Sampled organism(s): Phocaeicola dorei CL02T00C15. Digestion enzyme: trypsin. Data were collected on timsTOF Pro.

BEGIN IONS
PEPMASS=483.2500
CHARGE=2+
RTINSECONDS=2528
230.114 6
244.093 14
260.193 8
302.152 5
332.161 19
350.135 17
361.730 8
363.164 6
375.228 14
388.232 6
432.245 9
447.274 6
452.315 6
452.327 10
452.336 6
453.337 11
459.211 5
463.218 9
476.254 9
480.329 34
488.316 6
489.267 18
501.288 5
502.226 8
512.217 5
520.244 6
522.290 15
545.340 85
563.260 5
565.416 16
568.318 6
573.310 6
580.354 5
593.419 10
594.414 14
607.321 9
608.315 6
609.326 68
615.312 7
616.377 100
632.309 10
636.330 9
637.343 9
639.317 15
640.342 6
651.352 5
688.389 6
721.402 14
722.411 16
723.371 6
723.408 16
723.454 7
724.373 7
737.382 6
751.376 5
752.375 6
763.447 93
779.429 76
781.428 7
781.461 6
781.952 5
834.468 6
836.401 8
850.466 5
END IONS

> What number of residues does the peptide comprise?
9 residues long.

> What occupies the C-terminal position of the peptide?
Lysine, written K.

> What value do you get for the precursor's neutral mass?
Multiplying (m/z − 1.00728) by 2 gives a neutral mass of 964.485 Da.

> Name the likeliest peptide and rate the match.
DAGLSFDIK
Probability: 0.99
Other contenders: -

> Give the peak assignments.
mz,ion
260.193,y2
375.228,y3
522.290,y4
609.326,y5
722.411,y6
779.429,y7
850.466,y8
244.093,b3
350.135,internal SFD
463.218,internal LSFD
Apparently also in the isolation window: LRPLIESFGGVEK, charge 3, m/z 482.28; its peaks: y4 432.245, b4 480.329, y5 489.267, y7 723.371